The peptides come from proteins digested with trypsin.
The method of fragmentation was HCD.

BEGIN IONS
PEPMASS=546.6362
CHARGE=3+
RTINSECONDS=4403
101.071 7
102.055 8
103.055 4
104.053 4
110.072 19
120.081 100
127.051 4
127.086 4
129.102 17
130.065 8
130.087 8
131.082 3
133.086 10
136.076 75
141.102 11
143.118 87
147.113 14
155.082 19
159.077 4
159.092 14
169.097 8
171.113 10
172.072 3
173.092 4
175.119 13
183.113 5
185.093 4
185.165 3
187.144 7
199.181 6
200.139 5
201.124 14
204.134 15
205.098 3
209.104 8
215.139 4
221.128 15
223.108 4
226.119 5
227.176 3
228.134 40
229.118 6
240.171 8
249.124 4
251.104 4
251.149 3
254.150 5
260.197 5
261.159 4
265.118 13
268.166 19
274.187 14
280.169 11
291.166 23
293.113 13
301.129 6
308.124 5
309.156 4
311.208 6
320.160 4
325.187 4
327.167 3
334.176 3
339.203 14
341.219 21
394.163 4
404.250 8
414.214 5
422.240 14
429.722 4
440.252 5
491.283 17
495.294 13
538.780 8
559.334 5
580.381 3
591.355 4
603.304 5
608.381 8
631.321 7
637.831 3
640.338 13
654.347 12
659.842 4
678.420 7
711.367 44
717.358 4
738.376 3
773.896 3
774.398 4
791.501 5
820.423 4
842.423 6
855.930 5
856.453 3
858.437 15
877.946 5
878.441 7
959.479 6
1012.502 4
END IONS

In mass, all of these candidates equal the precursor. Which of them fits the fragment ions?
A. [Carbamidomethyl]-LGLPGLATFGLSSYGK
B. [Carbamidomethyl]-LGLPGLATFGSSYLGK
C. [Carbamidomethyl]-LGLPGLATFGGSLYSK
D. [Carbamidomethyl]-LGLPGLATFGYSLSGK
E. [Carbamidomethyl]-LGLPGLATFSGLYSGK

Pick D, [Carbamidomethyl]-LGLPGLATFGYSLSGK. How many b and y ions does each candidate match? 12 for A, 12 for B, 11 for C, 15 for D and 12 for E.

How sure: 90%
Matched peaks:
120.081 → imm F
143.118 → a1
136.076 → imm Y
711.367 → y7
228.134 → b2
291.166 → y3
341.219 → b3
268.166 → internal GLP
155.082 → internal PG
129.102 → y1-H2O
491.283 → y5
221.128 → internal TF-CO
858.437 → y8
204.134 → y2
201.124 → internal SL
339.203 → internal PGLA
147.113 → y1
495.294 → b5
640.338 → y13-H2O++
654.347 → y6
171.113 → b1
404.250 → y4
130.087 → y1-NH3
608.381 → b6
959.479 → y9
183.113 → internal SL-H2O
200.139 → a2
308.124 → internal GYS
440.252 → internal PGLAT
249.124 → internal TF
127.086 → internal PG-CO
325.187 → internal GLPG
1012.502 → y10-H2O
429.722 → y8++
320.160 → internal ATF
173.092 → internal AT
251.104 → internal YS
223.108 → internal YS-CO
205.098 → internal FG
580.381 → a6